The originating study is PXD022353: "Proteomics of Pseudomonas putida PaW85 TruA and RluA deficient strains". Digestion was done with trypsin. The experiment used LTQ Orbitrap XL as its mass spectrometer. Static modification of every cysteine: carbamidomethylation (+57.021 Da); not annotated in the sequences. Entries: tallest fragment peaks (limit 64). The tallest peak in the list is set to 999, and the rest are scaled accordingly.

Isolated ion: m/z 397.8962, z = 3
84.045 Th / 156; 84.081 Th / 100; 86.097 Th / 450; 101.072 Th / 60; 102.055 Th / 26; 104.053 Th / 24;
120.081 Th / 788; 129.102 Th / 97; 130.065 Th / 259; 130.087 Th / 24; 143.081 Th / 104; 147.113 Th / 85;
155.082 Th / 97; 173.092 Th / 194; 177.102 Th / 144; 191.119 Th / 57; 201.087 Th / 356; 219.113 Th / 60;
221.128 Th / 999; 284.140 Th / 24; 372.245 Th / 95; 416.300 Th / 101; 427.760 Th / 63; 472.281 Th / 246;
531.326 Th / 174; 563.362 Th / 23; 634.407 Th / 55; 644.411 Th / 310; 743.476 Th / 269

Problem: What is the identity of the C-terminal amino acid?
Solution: K (lysine).

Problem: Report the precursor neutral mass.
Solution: It comes to 1190.667 Da, via (m/z − 1.00728) × 3.

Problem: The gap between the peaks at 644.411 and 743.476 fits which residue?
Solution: Taking the difference yields 99.065, in agreement with valine (V), residue mass 99.068.

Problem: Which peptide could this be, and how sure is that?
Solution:
* TFAEVLDRIK (prob. 0.99)

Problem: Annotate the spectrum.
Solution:
imm. E-H2O	84.045
imm. K-NH3	84.081
imm. L/I	86.097
imm. E	102.055
imm. F	120.081
y1-H2O	129.102
y1-NH3	130.087
y1	147.113
int AE-CO	173.092
int FA-CO	191.119
int AE	201.087
int FA	219.113
a2	221.128
y6^2	372.245
y3	416.300
y7-H2O^2	427.760
y8^2	472.281
y4	531.326
y5	644.411
y6	743.476

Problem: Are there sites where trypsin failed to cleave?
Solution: 1 missed, following R8.

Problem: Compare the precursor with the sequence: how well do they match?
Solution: Calculation gives m/z 397.8959, hence an error of +0.7 ppm.